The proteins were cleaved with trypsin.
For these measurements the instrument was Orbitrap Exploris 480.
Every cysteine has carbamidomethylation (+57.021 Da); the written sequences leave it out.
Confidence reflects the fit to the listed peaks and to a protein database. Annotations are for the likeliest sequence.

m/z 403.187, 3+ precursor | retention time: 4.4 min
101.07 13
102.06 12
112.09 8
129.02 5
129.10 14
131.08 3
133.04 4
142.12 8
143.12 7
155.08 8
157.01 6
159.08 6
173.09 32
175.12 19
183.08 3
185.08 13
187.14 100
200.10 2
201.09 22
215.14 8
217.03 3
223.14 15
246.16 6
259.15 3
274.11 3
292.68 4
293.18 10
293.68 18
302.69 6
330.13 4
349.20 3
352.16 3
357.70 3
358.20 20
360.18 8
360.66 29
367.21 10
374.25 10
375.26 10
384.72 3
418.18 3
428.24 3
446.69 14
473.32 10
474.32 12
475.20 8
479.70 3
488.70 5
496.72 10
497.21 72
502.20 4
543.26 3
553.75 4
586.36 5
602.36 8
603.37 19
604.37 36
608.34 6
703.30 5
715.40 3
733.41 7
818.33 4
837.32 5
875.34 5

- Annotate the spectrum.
  m/z 175.12: y1
m/z 223.14: y3^2
m/z 360.66: y5^2
m/z 418.18: y6^2
m/z 446.69: y7^2
m/z 497.21: y8^2
m/z 553.75: y9^2
m/z 215.14: b2
m/z 428.24: y3-NH3
m/z 543.26: y4-NH3
m/z 703.30: y5-NH3
m/z 352.16: y5-NH3^2
m/z 818.33: y6-NH3
m/z 875.34: y7-NH3
m/z 488.70: y8-NH3^2
m/z 187.14: a2
m/z 131.08: int TG-CO
m/z 159.08: int TG
m/z 274.11: int TGD
m/z 112.09: R-NH3 immonium
m/z 133.04: C(cam) immonium

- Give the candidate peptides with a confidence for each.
  TITGDCN[Deamidated]NRR
Reliability: confident